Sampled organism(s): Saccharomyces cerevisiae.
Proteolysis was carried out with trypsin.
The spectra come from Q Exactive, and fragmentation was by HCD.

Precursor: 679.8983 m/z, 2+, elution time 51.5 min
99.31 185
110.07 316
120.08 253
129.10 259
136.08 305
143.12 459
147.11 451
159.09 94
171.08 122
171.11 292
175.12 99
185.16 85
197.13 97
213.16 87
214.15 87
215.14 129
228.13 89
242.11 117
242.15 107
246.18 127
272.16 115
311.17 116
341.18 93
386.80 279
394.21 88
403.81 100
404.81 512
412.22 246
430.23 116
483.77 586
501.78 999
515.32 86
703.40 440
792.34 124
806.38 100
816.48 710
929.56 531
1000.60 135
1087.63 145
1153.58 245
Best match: GLTSALIESQLVK [99%]
Mods: none
Mass error: +0.3 ppm
Matched intensity: 49%
Measured neutral mass: 1357.782 Da
Order not fixed by the main ion series: G1-L2, E8-L11
Ion assignments:
99.31 185 unassigned
110.07 316 unassigned
120.08 253 unassigned
129.10 259 y1-H2O
136.08 305 unassigned
143.12 459 a2
147.11 451 y1
159.09 94 unassigned
171.08 122 unassigned
171.11 292 b2
175.12 99 unassigned
185.16 85 internal LV-CO
197.13 97 internal LT-H2O
213.16 87 internal LV
214.15 87 internal QL-CO
215.14 129 internal LT
228.13 89 unassigned
242.11 117 unassigned
242.15 107 internal QL
246.18 127 y2
272.16 115 b3
311.17 116 unassigned
341.18 93 b4-H2O
386.80 279 unassigned
394.21 88 unassigned
403.81 100 unassigned
404.81 512 unassigned
412.22 246 b5-H2O
430.23 116 b5
483.77 586 unassigned
501.78 999 unassigned
515.32 86 unassigned
703.40 440 y6
792.34 124 unassigned
806.38 100 unassigned
816.48 710 y7
929.56 531 y8
1000.60 135 y9
1087.63 145 y10
1153.58 245 unassigned